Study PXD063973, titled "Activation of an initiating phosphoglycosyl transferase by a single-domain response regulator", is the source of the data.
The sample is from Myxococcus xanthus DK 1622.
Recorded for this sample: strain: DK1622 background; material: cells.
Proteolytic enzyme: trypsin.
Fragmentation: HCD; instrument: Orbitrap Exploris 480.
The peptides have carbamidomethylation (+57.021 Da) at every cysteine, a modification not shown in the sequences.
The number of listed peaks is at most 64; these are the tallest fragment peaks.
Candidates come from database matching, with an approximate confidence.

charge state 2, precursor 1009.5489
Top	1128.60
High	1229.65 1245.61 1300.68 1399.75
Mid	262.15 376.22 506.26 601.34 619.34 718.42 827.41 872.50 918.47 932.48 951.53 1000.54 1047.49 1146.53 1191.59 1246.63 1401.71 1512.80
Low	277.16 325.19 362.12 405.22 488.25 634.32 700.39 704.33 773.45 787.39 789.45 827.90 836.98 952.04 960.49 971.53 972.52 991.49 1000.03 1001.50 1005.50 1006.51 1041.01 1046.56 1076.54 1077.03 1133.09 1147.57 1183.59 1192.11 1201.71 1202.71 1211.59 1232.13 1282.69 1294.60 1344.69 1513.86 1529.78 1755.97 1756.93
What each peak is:
| m/z | ion |
|---|---|
| 262.15 | y2 |
| 634.32 | y6 |
| 918.47 | y9 |
| 1128.60 | y11 |
| 1229.65 | y12 |
| 1300.68 | y13 |
| 1399.75 | y14 |
| 700.39 | y14^2 |
| 506.26 | b5 |
| 619.34 | b6 |
| 718.42 | b7 |
| 789.45 | b8 |
| 1756.93 | b18 |
| 1282.69 | y13-H2O |
| 325.19 | b4-H2O |
| 488.25 | b5-H2O |
| 601.34 | b6-H2O |
| 872.50 | b9-H2O |
| 1000.54 | precursor-H2O^2 |
| 277.16 | internal LY |
| 376.22 | internal YLV |
Rank 1: AGTLYLVATPIGNLGDVTSR
Chance of being right: 0.90
Alternatives: none
Monoisotopic mass: 2017.0844 Da
Mass error: -0.6 ppm
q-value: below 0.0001
Source protein: Ribosomal RNA small subunit methyltransferase I (rsmI, Q1D6H8)
Position in protein: 2-21
Species: Myxococcus xanthus
Order taken from the database: A1-Y5, P10-I11, G12-L14, G15-T18, S19-R20